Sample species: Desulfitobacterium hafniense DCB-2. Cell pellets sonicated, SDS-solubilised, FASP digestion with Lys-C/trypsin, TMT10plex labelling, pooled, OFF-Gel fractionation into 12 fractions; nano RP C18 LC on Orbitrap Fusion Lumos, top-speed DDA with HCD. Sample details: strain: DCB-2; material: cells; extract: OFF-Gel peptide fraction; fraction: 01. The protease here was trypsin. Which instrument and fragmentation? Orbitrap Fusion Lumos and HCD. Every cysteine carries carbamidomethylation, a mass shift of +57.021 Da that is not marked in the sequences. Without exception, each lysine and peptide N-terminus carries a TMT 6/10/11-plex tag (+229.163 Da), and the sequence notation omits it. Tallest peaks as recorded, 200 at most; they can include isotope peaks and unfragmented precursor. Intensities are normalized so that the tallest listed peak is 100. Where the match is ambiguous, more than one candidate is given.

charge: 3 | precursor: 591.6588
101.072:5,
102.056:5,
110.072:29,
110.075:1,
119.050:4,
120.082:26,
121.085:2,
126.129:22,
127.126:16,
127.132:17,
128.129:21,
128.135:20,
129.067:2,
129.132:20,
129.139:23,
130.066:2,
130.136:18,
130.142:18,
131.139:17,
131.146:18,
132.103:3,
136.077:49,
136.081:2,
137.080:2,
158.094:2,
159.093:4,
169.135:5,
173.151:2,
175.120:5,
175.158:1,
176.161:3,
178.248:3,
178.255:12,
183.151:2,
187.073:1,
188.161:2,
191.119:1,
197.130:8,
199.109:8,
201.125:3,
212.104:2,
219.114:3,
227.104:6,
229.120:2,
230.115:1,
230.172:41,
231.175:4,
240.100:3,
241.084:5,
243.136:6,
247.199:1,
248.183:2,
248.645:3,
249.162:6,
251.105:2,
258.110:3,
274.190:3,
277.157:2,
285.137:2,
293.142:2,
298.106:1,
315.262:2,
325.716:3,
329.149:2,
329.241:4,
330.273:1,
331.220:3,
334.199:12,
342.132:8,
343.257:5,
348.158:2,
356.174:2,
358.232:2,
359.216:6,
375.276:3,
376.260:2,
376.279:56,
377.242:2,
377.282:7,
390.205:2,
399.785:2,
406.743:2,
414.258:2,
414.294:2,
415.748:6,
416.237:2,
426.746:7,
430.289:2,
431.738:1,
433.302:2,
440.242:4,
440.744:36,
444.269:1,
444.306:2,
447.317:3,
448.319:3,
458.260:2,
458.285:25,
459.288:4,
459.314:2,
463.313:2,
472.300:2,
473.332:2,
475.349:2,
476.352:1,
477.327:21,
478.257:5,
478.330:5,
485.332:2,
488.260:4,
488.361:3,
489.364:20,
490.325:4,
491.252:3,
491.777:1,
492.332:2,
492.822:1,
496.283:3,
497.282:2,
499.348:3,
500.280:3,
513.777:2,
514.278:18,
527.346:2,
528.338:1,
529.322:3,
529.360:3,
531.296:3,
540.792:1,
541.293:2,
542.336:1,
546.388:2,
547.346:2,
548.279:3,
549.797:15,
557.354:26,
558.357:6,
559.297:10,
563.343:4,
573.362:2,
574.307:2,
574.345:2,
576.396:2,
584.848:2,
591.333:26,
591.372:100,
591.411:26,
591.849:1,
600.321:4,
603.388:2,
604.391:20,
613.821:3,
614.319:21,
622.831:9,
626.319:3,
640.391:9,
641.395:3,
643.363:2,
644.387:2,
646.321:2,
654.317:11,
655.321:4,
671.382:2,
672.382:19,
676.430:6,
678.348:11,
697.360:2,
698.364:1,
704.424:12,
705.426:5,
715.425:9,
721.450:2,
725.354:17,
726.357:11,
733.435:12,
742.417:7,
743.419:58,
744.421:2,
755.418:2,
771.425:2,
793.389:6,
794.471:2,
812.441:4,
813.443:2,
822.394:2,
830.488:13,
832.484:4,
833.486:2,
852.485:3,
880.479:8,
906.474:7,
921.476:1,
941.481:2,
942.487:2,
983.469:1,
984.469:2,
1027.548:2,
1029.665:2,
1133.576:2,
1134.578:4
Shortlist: {"IDVFQEGDYTK": "99%"}
Modifications: only the fixed ones
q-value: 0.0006
Precursor neutral mass: 1771.955 Da
Peak labels:
- 101.072: imm(Q)
- 102.056: imm(E)
- 120.082: imm(F)
- 121.085: imm(F) 13C
- 126.129: tag reporter
- 127.126: tag reporter
- 127.132: tag reporter
- 128.129: tag reporter
- 128.135: tag reporter
- 129.132: tag reporter
- 129.139: tag reporter
- 130.136: tag reporter
- 130.142: tag reporter
- 131.139: tag reporter
- 131.146: tag reporter
- 136.077: imm(Y)
- 137.080: imm(Y) 13C
- 230.172: tag ion
- 231.175: tag ion 13C
- 315.262: a1
- 343.257: b1
- 376.279: y1
- 377.282: y1 13C
- 430.289: a2
- 458.285: b2
- 459.288: b2 13C
- 459.314: y2-H2O
- 477.327: y2
- 478.330: y2 13C
- 529.360: a3
- 557.354: b3
- 558.357: b3 13C
- 640.391: y3
- 641.395: y3 13C
- 676.430: a4
- 704.424: b4
- 705.426: b4 13C
- 755.418: y4
- 812.441: y5
- 813.443: y5 13C
- 832.484: b5
- 833.486: b5 13C
- 941.481: y6
- 942.487: y6 13C
- 1133.576: b8